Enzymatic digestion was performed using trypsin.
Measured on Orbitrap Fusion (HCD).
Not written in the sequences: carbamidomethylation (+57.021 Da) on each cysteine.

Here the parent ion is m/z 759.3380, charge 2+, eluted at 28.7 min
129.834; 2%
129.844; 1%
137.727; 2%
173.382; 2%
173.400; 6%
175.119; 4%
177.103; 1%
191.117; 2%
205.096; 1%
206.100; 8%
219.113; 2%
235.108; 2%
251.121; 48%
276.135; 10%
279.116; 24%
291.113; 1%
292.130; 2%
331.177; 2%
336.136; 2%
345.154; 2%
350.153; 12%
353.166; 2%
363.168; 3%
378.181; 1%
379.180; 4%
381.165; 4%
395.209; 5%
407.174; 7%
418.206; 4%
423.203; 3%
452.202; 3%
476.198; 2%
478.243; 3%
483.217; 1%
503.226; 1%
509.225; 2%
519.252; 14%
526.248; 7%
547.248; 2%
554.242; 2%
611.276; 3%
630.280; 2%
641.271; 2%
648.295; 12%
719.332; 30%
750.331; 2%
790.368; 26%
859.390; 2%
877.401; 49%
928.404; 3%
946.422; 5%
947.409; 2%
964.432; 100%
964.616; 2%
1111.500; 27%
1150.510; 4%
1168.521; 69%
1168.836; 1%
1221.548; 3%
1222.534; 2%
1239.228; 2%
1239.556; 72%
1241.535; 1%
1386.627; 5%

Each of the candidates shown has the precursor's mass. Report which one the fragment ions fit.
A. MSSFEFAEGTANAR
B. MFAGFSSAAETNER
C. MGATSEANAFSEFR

MFAGFSSAAETNER, option B. Count of matched b and y ions: 2 for A, 17 for B and 2 for C.

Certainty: 0.99
Identified fragments: 964.432 is y(9) | 1239.556 is y(12) | 1168.521 is y(11) | 877.401 is y(8) | 251.121 is a(2) | 719.332 is y(6) | 1111.500 is y(10) | 790.368 is y(7) | 279.116 is b(2) | 519.252 is y(4) | 648.295 is y(5) | 350.153 is b(3) | 276.135 is int(FAG) | 526.248 is a(5) | 407.174 is b(4) | 1386.627 is y(13) | 946.422 is y(9)-H2O | 418.206 is y(3) | 175.119 is y(1) | 379.180 is a(4) | 1150.510 is y(11)-H2O | 611.276 is y(12)-H2O^2 | 1221.548 is y(12)-H2O | 423.203 is int(FAGF) | 363.168 is int(AGFS) | 219.113 is int(FA) | 947.409 is y(9)-NH3 | 750.331 is parent-H2O^2 | 859.390 is y(8)-H2O | 191.117 is int(FA-CO) | 1222.534 is y(12)-NH3 | 547.248 is y(10)-H2O^2 | 292.130 is int(GFS) | 554.242 is b(5) | 641.271 is b(6) | 630.280 is y(5)-H2O | 235.108 is int(FS) | 205.096 is int(GF) | 177.103 is int(GF-CO)